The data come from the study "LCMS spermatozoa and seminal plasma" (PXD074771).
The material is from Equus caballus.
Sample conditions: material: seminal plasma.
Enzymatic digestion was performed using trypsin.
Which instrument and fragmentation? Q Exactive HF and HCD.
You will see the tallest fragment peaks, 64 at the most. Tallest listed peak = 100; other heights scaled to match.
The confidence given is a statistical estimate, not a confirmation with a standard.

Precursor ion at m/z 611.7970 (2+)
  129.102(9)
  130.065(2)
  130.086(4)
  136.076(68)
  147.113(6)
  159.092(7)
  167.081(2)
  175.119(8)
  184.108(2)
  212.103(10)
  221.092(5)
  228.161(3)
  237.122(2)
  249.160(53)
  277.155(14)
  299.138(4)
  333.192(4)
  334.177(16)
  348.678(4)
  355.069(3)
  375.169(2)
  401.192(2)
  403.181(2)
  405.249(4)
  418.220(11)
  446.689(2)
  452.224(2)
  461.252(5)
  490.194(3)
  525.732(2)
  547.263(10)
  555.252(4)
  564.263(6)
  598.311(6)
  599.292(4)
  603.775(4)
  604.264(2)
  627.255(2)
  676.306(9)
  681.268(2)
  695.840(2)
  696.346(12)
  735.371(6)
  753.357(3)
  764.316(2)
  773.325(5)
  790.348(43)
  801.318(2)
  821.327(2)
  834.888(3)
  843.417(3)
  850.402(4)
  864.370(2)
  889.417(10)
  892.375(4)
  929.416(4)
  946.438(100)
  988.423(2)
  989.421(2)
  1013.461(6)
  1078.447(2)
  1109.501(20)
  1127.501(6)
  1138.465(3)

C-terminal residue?
Arginine (R).

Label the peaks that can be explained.
y1 at 175.12; y3 at 418.22; y4 at 547.26; y5 at 676.31; y6 at 790.35; y7 at 889.42; y8 at 946.44; y9 at 1109.50; y9^2 at 555.25; b2 at 277.16; b3 at 334.18; y3-NH3 at 401.19; y6-NH3 at 773.33; y8-NH3 at 929.42; a2 at 249.16; int(YG) at 221.09; imm Y at 136.08; imm W at 159.09

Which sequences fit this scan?
1. LYGVNEEGWR 99%

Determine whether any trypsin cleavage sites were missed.
No missed cleavages.

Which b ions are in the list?
b2 and b3.